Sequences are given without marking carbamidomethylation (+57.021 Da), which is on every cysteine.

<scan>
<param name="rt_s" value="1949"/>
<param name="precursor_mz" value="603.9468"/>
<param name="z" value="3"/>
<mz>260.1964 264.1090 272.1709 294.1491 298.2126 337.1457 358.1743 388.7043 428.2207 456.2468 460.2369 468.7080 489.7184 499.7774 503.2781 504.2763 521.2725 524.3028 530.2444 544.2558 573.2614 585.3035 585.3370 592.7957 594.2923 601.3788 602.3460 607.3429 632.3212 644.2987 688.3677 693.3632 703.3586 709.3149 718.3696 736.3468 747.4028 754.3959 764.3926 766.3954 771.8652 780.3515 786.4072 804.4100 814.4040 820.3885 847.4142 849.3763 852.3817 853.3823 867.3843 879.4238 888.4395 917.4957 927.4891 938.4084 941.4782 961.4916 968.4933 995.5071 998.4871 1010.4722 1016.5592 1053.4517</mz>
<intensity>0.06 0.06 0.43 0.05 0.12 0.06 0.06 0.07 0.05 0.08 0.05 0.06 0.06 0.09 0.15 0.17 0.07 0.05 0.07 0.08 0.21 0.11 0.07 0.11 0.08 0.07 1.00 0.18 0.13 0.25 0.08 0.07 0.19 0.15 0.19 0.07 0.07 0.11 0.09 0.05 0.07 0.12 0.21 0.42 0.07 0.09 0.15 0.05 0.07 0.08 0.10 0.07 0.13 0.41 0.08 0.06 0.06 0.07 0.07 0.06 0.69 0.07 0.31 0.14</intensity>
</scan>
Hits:
#1 HLEDVDASEGLAGEDPR | 0.50
#2 HLEDVDASEGIAGEDPR | 0.50
Marked peaks for the leading candidate: 272.1709 = y2+; 573.2614 = y5+; 594.2923 = b5+; 644.2987 = y6+; 709.3149 = b6+; 780.3515 = b7+; 814.4040 = y8+; 849.3763 = b8-H2O+; 867.3843 = b8+; 1053.4517 = b10+

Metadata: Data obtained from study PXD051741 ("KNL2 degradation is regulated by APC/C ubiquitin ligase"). The biological source of the sample is Arabidopsis thaliana. Sample conditions: extract: IgG bead affinity purification, in-gel tryptic digest. Digestion of the proteins employed trypsin. The spectra were recorded on maXis.